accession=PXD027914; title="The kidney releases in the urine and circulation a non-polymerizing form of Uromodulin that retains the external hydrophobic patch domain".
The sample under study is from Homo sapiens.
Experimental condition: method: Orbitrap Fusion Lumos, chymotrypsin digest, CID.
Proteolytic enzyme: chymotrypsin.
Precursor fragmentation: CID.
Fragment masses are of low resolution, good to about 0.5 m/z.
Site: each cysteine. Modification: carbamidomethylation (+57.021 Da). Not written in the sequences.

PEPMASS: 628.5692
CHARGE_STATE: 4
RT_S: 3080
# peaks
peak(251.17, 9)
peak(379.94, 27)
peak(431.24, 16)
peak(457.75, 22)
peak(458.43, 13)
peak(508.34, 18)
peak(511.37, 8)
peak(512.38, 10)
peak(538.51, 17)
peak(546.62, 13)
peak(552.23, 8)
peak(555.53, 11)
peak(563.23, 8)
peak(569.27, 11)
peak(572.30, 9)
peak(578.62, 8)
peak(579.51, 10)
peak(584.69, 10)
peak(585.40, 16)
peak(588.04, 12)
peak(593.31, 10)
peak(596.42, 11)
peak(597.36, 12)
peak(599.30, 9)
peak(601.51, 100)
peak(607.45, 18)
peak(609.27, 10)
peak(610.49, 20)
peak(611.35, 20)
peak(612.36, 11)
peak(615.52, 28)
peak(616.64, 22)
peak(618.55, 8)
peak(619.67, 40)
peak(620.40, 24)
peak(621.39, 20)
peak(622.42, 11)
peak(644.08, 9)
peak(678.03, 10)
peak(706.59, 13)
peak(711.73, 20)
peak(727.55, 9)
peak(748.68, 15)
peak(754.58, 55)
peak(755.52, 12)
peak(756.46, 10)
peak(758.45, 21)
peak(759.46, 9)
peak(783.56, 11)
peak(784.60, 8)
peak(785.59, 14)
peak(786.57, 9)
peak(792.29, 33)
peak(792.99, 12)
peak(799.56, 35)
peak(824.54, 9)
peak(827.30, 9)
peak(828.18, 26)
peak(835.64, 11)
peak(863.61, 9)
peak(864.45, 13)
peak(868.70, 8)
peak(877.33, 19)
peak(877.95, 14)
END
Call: HLEARSAVTGSCVNDGVHIIRGY
Match probability: 99%
Modifications: only the fixed ones
Monoisotopic mass: 2510.2448 Da
Precursor error: +1.1 ppm
Explained intensity: 27%
Bond coverage: 10 of 22
Protein match: Cubilin (CUBN, O60494)
Location: 2966-2988
Organism: Homo sapiens
Order not shown by the fragments: E3-R5, S6-V8, T9-S11, C12-D15, I20-Y23
Annotated peaks: 251.17 is b2; 508.34 is y4; 555.53 is b11++; 607.45 is b5; 621.39 is y5; 754.58 is y21+++; 758.45 is y6; 759.46 is y6 M+1; 792.29 is y22+++; 799.56 is b15++; 824.54 is y15++; 828.18 is b16++; 864.45 is b8; 868.70 is b17-H2O++